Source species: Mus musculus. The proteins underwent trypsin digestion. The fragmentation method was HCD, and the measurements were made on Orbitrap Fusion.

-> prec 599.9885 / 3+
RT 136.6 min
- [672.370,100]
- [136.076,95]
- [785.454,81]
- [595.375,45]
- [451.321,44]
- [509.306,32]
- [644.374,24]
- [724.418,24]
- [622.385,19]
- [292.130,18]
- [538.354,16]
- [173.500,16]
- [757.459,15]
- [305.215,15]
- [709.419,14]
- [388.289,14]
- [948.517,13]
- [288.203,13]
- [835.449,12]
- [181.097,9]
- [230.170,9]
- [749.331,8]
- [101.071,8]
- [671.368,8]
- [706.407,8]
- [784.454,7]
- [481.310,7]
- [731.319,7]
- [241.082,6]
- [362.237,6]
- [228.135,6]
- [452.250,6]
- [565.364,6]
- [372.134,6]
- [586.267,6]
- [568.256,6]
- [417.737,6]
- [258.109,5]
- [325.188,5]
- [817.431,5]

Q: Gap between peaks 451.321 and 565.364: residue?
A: The distance between the peaks is 114.043, which fits the residue mass of asparagine (N), 114.043.

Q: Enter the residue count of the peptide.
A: 13 residues.

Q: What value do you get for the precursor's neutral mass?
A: Applying (m/z − 1.00728) × 3 yields 1796.944 Da.

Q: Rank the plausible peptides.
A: C(+57.02)PNLTYLNLSGNK(+304.21), 99%

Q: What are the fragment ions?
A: 136.076 = imm Y; 305.215 = intact tag; 325.188 = internal-PNL; 372.134 = b3; 451.321 = y1; 565.364 = y2; 568.256 = b5-H2O; 586.267 = b5; 622.385 = y3; 709.419 = y4; 731.319 = b6-H2O; 749.331 = b6